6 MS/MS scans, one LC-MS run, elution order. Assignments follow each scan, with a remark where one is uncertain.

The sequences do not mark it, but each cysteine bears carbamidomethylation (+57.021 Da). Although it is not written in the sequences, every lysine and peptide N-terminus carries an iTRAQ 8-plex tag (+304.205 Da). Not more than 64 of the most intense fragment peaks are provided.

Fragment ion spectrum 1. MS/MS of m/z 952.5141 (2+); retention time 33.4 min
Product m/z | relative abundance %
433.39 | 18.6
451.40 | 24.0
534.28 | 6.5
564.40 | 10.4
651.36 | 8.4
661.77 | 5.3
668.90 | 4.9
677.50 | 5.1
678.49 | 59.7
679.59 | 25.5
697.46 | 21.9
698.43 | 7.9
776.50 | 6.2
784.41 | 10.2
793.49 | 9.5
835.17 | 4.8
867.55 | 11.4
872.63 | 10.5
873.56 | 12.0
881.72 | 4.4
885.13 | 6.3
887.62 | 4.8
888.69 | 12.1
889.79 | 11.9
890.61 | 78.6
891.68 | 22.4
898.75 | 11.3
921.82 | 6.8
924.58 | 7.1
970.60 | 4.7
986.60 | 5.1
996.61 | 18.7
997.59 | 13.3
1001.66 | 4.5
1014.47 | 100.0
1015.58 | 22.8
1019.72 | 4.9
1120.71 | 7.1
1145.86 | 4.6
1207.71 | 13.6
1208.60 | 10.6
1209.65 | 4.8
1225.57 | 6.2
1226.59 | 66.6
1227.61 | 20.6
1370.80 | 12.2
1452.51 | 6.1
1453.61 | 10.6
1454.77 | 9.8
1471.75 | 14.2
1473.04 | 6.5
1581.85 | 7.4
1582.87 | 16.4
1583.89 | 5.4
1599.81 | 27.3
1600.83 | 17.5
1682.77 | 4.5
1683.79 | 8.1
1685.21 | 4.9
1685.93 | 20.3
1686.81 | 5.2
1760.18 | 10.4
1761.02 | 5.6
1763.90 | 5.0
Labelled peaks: b1 or y1-H2O at 433.39, y1 at 451.40, b2 at 534.28, y2 at 564.40, y3 at 678.49, y3 isotope at 679.59, b3 at 697.46, b3 isotope at 698.43, y4-NH3 at 776.50, b4 at 784.41, y4 at 793.49, b5-H2O at 867.55, y5-NH3 at 873.56, y5 at 890.61, y5 isotope at 891.68, a6 at 986.60, b6-H2O at 996.61, y6-H2O at 1001.66, b6 at 1014.47, b6 isotope at 1015.58, y6 at 1019.72, y7 at 1120.71, y8 at 1207.71, b8 at 1226.59, b8 isotope at 1227.61, y9 at 1370.80, y10 at 1471.75
Sequences that fit:
1. QTYSTEPN[+0.9840]NLK, probability 0.95

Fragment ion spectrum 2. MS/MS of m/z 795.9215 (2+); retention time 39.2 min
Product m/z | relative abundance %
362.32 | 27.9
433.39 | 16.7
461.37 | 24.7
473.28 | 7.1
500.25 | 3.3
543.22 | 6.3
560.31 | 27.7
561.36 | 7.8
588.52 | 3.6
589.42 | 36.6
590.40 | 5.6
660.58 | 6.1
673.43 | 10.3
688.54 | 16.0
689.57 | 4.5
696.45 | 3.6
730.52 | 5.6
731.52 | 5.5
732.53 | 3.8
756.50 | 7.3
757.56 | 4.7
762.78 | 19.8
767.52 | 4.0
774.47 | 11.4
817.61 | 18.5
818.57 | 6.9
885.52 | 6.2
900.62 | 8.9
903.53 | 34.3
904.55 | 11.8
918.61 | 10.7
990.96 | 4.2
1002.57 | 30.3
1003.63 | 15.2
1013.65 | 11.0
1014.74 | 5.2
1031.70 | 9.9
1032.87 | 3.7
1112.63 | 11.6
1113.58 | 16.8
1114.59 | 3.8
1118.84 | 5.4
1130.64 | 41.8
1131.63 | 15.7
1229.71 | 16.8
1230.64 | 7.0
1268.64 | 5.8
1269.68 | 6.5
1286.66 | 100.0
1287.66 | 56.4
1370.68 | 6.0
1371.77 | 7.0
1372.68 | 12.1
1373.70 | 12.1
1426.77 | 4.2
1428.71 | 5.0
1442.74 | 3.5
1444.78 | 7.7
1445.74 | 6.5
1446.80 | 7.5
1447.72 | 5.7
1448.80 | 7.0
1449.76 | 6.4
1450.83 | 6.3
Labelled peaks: b1 at 362.32, a2 at 433.39, b2 at 461.37, y5 at 473.28, y6-NH3 at 543.22, y6 at 560.31, b3 at 589.42, b3 isotope at 590.40, a4 at 660.58, y7 at 673.43, b4 at 688.54, b4 isotope at 689.57, y8-H2O at 756.50, y8 at 774.47, b5 at 817.61, b5 isotope at 818.57, y9-H2O at 885.52, b6-H2O at 900.62, y9 at 903.53, y9 isotope at 904.55, b6 at 918.61, y10 at 1002.57, y10 isotope at 1003.63, b7-H2O at 1013.65, b7 at 1031.70, b7 isotope at 1032.87, y11-H2O at 1112.63, y11-NH3 at 1113.58, y11-NH3 isotope at 1114.59, b8 at 1118.84, y11 at 1130.64, y11 isotope at 1131.63, y12 at 1229.71, y12 isotope at 1230.64
Sequences that fit:
1. GVQVETISSGD[-18.0106]GR, probability 0.50
2. GVQVETISS[-18.0106]GDGR, probability 0.35

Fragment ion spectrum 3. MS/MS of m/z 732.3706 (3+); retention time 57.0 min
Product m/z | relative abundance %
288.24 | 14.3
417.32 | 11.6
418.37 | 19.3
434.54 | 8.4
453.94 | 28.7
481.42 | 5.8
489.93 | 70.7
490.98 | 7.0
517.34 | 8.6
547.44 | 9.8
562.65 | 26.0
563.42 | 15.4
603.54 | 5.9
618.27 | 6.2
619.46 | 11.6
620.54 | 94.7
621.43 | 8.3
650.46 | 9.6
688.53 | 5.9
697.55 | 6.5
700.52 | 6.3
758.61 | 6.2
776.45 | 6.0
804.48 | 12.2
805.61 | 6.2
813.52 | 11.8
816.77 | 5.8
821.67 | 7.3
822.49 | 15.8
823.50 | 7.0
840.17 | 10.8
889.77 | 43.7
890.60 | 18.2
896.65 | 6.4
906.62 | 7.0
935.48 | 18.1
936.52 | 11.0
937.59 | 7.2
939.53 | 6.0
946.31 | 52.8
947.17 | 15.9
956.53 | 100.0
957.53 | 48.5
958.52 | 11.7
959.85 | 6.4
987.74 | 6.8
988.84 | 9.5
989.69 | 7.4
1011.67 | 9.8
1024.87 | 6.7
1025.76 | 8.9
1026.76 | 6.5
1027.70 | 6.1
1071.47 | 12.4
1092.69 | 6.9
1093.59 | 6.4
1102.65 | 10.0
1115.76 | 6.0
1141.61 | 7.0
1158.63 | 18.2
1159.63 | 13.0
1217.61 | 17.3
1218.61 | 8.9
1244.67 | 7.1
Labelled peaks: y3 at 417.32, b1 at 418.37, b2 at 517.34, y9^2 at 547.44, b8^2 at 620.54, y13^2 at 758.61, y14^2 at 840.17, y15^2 at 889.77, y8-NH3 at 939.53, b14^2 at 946.31, y8 at 956.53, y8 isotope at 957.53, b6 at 987.74, b7 at 1102.65
Sequences that fit:
1. IVYGHLDDPANQEIER + a sodium ion in place of a proton (+21.982 Da) (site open), probability 0.90

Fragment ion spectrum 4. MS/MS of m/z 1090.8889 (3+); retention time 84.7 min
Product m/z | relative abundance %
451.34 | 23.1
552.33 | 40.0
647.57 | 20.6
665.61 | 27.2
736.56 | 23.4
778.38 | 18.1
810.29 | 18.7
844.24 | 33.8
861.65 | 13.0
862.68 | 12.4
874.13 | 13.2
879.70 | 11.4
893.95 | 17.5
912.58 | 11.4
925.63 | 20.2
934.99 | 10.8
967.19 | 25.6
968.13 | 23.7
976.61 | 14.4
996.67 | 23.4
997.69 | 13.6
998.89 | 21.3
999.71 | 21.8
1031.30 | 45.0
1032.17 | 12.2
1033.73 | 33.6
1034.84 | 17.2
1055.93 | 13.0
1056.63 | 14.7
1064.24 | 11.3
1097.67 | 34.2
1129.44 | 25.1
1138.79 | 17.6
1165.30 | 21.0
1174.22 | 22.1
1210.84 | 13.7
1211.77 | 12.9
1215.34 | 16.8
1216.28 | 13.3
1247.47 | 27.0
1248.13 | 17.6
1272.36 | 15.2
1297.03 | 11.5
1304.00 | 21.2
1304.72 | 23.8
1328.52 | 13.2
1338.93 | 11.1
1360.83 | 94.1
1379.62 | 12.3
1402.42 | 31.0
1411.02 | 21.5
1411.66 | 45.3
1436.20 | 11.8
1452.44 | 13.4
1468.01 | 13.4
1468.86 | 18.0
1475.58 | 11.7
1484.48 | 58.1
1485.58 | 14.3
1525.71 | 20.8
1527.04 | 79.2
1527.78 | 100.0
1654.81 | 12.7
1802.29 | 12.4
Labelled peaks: y1 at 451.34, y2 at 552.33, y3 at 665.61, y5 at 925.63, b13^2 at 967.19, b5 at 976.61, y6 at 996.67, y6 isotope at 997.69, b14^2 at 1031.30, y7 at 1097.67, y8 at 1210.84, y8 isotope at 1211.77, b18^2 at 1247.47, b19^2 at 1304.00, y9 at 1338.93, b21^2 at 1411.02
Sequences that fit:
1. VM[+31.9898]YMDEDHLFSVEQITAM[+15.9949]LLTK, probability 0.55
2. VMYM[+31.9898]DEDHLFSVEQITAM[+15.9949]LLTK, probability 0.30

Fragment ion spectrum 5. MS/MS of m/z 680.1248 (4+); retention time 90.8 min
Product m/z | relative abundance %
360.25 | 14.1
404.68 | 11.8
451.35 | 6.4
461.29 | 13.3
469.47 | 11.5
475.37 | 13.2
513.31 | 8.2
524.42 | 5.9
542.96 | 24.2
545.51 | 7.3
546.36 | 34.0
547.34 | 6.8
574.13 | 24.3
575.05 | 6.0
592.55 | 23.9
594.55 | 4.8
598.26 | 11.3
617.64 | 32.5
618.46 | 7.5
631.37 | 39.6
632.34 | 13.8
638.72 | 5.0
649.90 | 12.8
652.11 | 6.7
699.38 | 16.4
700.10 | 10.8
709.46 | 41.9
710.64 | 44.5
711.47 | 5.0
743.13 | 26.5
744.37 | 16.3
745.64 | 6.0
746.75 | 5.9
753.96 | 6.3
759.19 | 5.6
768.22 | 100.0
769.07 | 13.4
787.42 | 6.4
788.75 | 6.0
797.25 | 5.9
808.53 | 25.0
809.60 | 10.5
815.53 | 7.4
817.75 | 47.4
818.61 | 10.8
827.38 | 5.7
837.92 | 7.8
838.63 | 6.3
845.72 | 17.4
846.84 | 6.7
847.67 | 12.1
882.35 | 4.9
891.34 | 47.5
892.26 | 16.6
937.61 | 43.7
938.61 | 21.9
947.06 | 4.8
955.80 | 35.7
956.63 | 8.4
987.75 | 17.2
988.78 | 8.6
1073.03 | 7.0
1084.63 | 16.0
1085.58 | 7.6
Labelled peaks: y3 at 360.25, y4 at 461.29, b6^2 at 469.47, b2 at 475.37, y10^2 at 513.31, b7^2 at 542.96, b3 at 546.36, b3 isotope at 547.34, b8^2 at 592.55, y6 at 631.37, y6 isotope at 632.34, y13^2 at 649.90, y14^2 at 699.38, b4 at 709.46, b10^2 at 710.64, b11^2 at 753.96, y15^2 at 768.22, b5 at 808.53, b5 isotope at 809.60, y8 at 815.53, y16^2 at 817.75, b13-H2O^2 at 837.92, y17^2 at 891.34, b6 at 937.61, b6 isotope at 938.61, y18^2 at 955.80, b16^2 at 987.75, b7 at 1084.63, b7 isotope at 1085.58
Sequences that fit:
1. GIAYVEFVDVSSVPLAIGLTGQR + a sodium ion in place of a proton (+21.982 Da) (site open), probability 0.90

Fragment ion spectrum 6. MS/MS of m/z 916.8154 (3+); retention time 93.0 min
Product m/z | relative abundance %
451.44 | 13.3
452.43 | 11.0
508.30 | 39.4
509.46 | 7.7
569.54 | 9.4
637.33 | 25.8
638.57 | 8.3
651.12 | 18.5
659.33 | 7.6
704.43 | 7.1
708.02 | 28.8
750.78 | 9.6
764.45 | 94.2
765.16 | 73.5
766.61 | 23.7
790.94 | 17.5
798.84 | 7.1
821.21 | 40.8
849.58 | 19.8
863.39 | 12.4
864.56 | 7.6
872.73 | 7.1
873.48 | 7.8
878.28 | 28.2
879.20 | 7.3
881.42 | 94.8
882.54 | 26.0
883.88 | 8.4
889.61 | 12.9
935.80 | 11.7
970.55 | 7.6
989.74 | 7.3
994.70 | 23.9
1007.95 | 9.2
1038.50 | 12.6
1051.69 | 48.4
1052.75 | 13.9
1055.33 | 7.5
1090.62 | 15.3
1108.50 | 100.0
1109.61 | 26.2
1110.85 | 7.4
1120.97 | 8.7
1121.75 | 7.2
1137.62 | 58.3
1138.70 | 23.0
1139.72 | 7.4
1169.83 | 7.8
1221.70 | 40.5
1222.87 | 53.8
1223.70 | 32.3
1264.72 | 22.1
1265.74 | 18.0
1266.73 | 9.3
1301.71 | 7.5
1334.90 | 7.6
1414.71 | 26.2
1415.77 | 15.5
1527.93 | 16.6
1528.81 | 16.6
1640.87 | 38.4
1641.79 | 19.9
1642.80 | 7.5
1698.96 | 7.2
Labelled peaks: y1 at 451.44, y2 at 508.30, y2 isotope at 509.46, b6^2 at 569.54, y3 at 637.33, b8^2 at 708.02, b9^2 at 764.45, b10^2 at 821.21, b11^2 at 849.58, y5-H2O at 863.39, y5-H2O isotope at 864.56, b12^2 at 878.28, y5 at 881.42, y5 isotope at 882.54, y6 at 994.70, b5 at 1038.50, y7 at 1051.69, y7 isotope at 1052.75, y8-H2O at 1090.62, y8 at 1108.50, b16^2 at 1120.97, b6 at 1137.62, b6 isotope at 1138.70, y9 at 1221.70, y10 at 1334.90, b8 at 1414.71, b8 isotope at 1415.77, b9 at 1527.93, b9 isotope at 1528.81, b10 at 1640.87, b10 isotope at 1641.79
Sequences that fit:
1. FFP[+15.9949]YYVYNIIGGLDEEGK, probability 0.70

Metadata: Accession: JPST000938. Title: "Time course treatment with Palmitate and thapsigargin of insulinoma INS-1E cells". Sampled organism(s): Rattus rattus. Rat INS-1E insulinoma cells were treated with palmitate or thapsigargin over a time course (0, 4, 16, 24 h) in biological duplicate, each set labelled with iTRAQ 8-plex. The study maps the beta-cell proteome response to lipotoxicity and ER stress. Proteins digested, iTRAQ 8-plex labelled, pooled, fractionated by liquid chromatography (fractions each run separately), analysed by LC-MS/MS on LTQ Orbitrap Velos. Sample details: material: INS-1E insulinoma cells; strain: INS-1E. Protease for the digest: trypsin. The instrument in this experiment was LTQ Orbitrap Velos; ions were fragmented by CID. Fragment tolerance: 0.5 m/z.